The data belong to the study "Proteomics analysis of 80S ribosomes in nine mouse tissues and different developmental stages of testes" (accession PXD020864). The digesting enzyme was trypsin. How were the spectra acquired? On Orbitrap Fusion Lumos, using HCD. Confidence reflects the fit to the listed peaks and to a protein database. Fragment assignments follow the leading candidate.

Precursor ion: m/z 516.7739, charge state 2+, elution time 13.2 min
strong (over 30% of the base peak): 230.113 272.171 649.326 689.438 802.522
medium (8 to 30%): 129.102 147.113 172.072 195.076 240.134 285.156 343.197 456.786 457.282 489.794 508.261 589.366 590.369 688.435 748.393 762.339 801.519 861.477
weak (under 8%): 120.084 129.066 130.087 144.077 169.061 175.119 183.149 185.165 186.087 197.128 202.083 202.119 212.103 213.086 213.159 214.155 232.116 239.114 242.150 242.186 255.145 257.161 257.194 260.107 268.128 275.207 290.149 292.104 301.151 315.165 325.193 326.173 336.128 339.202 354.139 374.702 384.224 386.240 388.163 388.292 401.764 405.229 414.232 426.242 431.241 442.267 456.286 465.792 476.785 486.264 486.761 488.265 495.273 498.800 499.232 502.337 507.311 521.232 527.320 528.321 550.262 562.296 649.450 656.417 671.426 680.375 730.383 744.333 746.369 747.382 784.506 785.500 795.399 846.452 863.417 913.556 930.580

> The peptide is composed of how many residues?
9 residues.

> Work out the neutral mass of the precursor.
Taking the proton mass 1.00728 off the m/z and then multiplying by 2 gives 1031.533 Da.

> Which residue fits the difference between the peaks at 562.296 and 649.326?
Delta = 87.030; match: serine (S) (residue mass 87.032).

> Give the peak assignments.
y1 +K at 147.113; y5 at 562.296; y6 +S at 649.326; y7 +V at 748.393; y7^2 at 374.702; y8 +I at 861.477; y8^2 at 431.241; b1 +[Carbamyl]-Q at 172.072; b2 +I at 285.156; b3 +V at 384.224; y1-18 at 129.102; y1-17 at 130.087; y7-18 at 730.383; b2-17 at 268.128; a1 at 144.077; a2 at 257.161; precursor-17^2 at 508.261

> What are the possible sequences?
[Carbamyl]-QIVSGSRDK
Confidence: 0.85
Lower-ranked matches: other (0.15)

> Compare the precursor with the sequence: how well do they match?
The calculated m/z is 516.7753, so the error is -2.6 ppm.

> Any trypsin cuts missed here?
1, namely after R7.

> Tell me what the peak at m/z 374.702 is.
It is y7^2 at m/z 374.702: the last 7 residues (VSGSRDK), charge 2+.

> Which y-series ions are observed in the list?
y1, y5, y6, y7 and y8.